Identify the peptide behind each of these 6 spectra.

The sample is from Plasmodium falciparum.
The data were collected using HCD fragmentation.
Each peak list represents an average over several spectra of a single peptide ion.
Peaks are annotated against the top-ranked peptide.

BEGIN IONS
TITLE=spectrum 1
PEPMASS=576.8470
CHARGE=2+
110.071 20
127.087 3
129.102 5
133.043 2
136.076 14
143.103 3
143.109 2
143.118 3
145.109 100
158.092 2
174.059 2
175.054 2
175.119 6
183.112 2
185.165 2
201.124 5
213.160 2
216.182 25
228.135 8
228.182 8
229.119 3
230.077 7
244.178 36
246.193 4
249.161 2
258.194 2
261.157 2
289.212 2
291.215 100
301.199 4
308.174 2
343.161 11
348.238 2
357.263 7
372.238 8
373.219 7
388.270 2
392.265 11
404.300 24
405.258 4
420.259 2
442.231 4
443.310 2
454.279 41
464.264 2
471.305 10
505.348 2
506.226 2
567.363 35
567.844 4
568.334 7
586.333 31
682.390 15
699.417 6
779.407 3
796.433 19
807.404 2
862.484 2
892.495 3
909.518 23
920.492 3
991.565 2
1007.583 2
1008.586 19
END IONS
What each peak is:
- 291.215: y1
- 145.109: whole tag
- 454.279: y2
- 244.178: b1
- 567.363: y3
- 586.333: b4
- 216.182: a1
- 909.518: y6
- 796.433: y5
- 682.390: y4
- 136.076: immonium Y
- 343.161: internal IND
- 471.305: b3
- 228.135: internal IN
- 568.334: precursor-NH3++
- 230.077: internal ND
- 357.263: b2
- 699.417: b5
- 201.124: internal DL-CO
- 567.844: precursor-H2O++
- 229.119: internal DL
- 779.407: y5-NH3
- 892.495: y6-NH3
- 443.310: a3
- 506.226: internal NDLY
- 862.484: b6
Suggested sequence: [iTRAQ4plex]-VINDLYK[iTRAQ4plex]
Estimated probability: 0.99
Also possible: none

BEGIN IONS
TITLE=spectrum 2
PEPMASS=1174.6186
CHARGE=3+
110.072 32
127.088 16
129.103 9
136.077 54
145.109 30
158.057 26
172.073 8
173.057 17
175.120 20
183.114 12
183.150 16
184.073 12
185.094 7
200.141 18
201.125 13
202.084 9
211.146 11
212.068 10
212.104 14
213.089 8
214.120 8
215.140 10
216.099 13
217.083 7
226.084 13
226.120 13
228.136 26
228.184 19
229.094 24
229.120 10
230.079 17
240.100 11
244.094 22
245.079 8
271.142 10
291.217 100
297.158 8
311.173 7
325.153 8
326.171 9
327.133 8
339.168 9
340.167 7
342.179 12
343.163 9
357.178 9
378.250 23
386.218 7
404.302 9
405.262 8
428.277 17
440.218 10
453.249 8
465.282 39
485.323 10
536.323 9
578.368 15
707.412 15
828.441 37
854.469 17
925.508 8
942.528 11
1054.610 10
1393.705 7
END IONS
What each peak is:
- 291.217: y1
- 136.077: immonium Y
- 828.441: b6
- 110.072: immonium H
- 145.109: whole tag
- 428.277: y2
- 854.469: y6
- 342.179: internal LNN
- 440.218: internal PIDN
- 1054.610: b8
- 485.323: b3
- 343.163: internal NDI
- 326.171: internal PID
- 925.508: y7
Suggested sequence: [iTRAQ4plex]-VLQNNDILLNNLPIDNYVLC[Carbamidomethyl]NAPSNQHK[iTRAQ4plex]
Estimated probability: 0.90
Also possible: none

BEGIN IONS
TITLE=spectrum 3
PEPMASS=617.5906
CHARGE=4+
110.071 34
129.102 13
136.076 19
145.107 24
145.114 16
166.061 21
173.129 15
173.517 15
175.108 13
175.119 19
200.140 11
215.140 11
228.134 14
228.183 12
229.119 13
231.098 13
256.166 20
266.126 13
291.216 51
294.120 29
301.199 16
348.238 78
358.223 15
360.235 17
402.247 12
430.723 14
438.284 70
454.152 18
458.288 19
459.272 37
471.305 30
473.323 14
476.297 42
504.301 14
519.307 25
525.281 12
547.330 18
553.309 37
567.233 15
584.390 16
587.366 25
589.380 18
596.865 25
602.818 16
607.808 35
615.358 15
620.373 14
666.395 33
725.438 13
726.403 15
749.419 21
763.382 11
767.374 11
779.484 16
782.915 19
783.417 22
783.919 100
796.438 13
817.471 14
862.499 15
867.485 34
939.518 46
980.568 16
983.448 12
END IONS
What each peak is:
- 783.919: b11++
- 348.238: y2
- 291.216: y1
- 476.297: y3
- 459.272: y3-NH3
- 471.305: b3
- 145.107: whole tag
- 458.288: y3-H2O
- 136.076: immonium Y
- 589.380: y4
- 584.390: b4
- 358.223: b2
- 726.403: b10++
Suggested sequence: [iTRAQ4plex]-VNILTDK[iTRAQ4plex]SYEDPTNIQGK[iTRAQ4plex]
Estimated probability: 0.99
Also possible: none

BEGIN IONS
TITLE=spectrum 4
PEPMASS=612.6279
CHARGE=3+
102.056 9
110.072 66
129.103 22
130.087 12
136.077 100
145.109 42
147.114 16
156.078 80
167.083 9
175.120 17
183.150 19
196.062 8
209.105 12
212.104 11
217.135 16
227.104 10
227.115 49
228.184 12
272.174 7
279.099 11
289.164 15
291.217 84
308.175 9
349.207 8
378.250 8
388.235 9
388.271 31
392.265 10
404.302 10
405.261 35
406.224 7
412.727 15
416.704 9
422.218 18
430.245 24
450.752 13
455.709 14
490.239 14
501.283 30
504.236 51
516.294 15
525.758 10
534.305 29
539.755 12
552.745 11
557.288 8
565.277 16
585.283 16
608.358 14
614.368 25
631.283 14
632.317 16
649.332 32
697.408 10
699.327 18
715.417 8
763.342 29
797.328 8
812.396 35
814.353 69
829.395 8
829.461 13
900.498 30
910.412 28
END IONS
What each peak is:
- 136.077: immonium Y
- 291.217: y1
- 814.353: b5
- 145.109: whole tag
- 405.261: y2
- 812.396: y5
- 649.332: y4
- 534.305: y3
- 699.327: b4
- 422.218: b2
- 585.283: b3
- 516.294: y3-H2O
- 308.175: b1
- 102.056: immonium E
- 388.235: y2-NH3
- 557.288: a3
- 797.328: b5-NH3
Suggested sequence: [iTRAQ4plex]-YNYNDPIYDENK[iTRAQ4plex]
Estimated probability: 0.99
Also possible: none

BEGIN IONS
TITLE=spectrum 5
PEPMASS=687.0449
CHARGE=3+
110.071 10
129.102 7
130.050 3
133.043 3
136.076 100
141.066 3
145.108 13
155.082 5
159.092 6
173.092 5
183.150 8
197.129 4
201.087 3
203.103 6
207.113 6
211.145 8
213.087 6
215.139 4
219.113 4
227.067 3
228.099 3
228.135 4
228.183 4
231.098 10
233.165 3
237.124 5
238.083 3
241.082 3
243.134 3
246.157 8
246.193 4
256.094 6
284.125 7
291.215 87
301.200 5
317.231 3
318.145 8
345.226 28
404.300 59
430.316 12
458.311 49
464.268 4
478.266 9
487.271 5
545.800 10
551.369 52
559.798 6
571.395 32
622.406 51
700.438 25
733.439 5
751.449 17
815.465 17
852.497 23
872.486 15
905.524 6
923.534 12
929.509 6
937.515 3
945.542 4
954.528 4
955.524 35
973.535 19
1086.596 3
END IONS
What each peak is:
- 136.076: immonium Y
- 291.215: y1
- 404.300: y2
- 551.369: y3
- 622.406: y4
- 458.311: b3
- 955.524: b8-H2O
- 571.395: b4
- 345.226: b2
- 700.438: b5
- 852.497: y6
- 973.535: b8
- 751.449: y5
- 815.465: b6
- 872.486: b7
- 145.108: whole tag
- 923.534: y7
- 430.316: a3
- 231.098: internal TE
- 246.157: b1
- 213.087: internal TE-H2O
- 203.103: internal TE-CO
- 905.524: y7-H2O
- 173.092: internal AT
- 733.439: y5-H2O
- 155.082: internal AT-H2O
- 945.542: a8
- 215.139: internal LE-CO
- 219.113: internal AF
- 243.134: internal LE
- 201.087: internal EA
- 1086.596: y8
- 317.231: a2
Suggested sequence: [iTRAQ4plex]-TVILEDGTYATEAFLK[iTRAQ4plex]
Estimated probability: 0.99
Also possible: none

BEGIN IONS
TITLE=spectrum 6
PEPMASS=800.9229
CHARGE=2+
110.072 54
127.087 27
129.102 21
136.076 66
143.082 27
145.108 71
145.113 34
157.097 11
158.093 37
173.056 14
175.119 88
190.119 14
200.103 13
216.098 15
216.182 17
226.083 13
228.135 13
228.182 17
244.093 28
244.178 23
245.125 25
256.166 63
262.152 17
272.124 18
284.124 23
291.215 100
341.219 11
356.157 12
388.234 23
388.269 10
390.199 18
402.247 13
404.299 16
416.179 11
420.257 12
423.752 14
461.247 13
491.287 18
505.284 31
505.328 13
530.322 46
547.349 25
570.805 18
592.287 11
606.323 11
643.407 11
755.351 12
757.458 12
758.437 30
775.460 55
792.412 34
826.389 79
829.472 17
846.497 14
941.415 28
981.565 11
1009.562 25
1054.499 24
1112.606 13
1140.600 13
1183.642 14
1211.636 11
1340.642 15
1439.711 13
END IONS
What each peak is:
- 175.119: y1
- 826.389: y7
- 145.108: whole tag
- 136.076: immonium Y
- 775.460: b5
- 530.322: b3-NH3
- 158.093: y1-NH3
- 792.412: precursor-NH3++
- 505.284: b7++
- 758.437: b5-NH3
- 941.415: y8
- 245.125: y2-NH3
- 547.349: b3
- 1009.562: b7
- 1054.499: y9
- 244.178: b1
- 570.805: b8++
- 829.472: b6-NH3
- 262.152: y2
- 216.182: a1
- 1340.642: y11-NH3
- 216.098: internal QS
- 423.752: b6++
- 1183.642: a9
- 846.497: b6
- 200.103: internal AQ
- 461.247: y4
- 1112.606: a8
- 1140.600: b8
- 755.351: y6
- 592.287: y5
- 643.407: b4-NH3
- 981.565: a7
- 606.323: b9++
- 1211.636: b9
Suggested sequence: [iTRAQ4plex]-VFRIDAYMAQSR
Estimated probability: 0.99
Also possible: none